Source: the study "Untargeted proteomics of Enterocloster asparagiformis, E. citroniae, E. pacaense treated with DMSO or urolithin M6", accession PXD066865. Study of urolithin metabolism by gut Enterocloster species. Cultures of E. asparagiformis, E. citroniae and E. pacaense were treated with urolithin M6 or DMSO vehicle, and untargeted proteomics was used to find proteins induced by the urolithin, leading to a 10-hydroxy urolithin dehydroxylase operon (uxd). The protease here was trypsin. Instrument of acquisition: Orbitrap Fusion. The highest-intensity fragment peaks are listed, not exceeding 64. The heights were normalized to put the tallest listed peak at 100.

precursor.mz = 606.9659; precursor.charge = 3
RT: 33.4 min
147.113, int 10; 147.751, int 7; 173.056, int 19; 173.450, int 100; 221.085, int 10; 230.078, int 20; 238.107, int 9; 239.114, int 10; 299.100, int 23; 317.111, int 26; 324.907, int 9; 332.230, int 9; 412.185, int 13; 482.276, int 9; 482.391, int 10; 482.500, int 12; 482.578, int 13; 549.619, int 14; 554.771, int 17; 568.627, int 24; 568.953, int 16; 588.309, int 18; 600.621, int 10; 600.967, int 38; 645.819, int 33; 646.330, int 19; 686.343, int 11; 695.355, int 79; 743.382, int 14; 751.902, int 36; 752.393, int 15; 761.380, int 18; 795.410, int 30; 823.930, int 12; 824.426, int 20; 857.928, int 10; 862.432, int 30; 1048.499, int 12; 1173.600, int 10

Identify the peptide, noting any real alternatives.
1. DGGSLVDKNATDNKGAEK 0.99

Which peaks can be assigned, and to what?
147.113 y1
173.056 b2
230.078 b3
299.100 b4-H2O
317.111 b4
412.185 b5-H2O
549.619 y16(3+)
568.627 y17(3+)
588.309 y11(2+)
600.967 prec-H2O(3+)
645.819 y12(2+)
686.343 y13-H2O(2+)
695.355 y13(2+)
743.382 y7-H2O
751.902 y14(2+)
761.380 y7
795.410 y15(2+)
823.930 y16(2+)
824.426 y16(2+) 13C
862.432 y8